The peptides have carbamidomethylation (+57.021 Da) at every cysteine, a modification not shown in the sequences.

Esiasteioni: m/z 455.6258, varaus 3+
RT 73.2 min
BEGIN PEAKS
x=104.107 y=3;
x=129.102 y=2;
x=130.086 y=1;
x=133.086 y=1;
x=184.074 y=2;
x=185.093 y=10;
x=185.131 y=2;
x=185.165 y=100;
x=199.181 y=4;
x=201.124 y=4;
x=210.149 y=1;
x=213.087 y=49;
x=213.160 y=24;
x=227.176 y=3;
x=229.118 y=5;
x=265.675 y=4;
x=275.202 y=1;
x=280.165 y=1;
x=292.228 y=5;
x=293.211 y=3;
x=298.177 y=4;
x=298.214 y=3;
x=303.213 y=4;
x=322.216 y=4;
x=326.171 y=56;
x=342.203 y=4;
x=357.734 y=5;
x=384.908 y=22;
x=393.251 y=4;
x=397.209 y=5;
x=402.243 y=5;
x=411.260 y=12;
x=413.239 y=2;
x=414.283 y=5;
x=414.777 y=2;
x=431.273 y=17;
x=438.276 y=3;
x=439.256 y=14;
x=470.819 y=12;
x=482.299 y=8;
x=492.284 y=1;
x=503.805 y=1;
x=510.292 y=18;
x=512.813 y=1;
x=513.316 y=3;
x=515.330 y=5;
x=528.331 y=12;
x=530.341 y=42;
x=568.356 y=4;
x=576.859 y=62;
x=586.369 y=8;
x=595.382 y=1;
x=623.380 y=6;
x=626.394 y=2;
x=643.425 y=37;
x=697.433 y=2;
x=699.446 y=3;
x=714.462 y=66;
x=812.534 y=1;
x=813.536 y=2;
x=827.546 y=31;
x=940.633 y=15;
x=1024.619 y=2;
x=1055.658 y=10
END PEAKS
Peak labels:
303.213: y2
431.273: y3
530.341: y4
265.675: y4^2+
643.425: y5
322.216: y5^2+
714.462: y6
357.734: y6^2+
827.546: y7
940.633: y8
470.819: y8^2+
1055.658: y9
528.331: y9^2+
576.859: y10^2+
384.908: y10^3+
626.394: y11^2+
213.160: b2
129.102: y1-H2O
130.086: y1-NH3
513.316: y4-NH3
697.433: y6-NH3
185.165: a2
185.093: int PD-CO
199.181: int LL-CO
201.124: int DL-CO
213.087: int PD
227.176: int LL
229.118: int DL
298.214: int LLA
326.171: int PDL
342.203: int DLL
413.239: int DLLA
439.256: int PDLL
510.292: int PDLLA
623.380: int PDLLAI
Putative IDs: {"LVPDLLAIVQRK": 0.99}
Theoretical neutral mass: 1363.8551 Da; Precursor mass error: +0.3 ppm; Explained intensity: 87%; Bonds covered: 10 of 11; Organism: Homo sapiens; Stretches of unproven order: R11-K12

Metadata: Source organism: Homo sapiens. Recorded for this sample: strain: U2OS; treatment: hydroxyurea; time: 2 h; extract: His10-SUMO-2 conjugate purification (denaturing). The proteins had been digested by trypsin. Ions fragmented via HCD.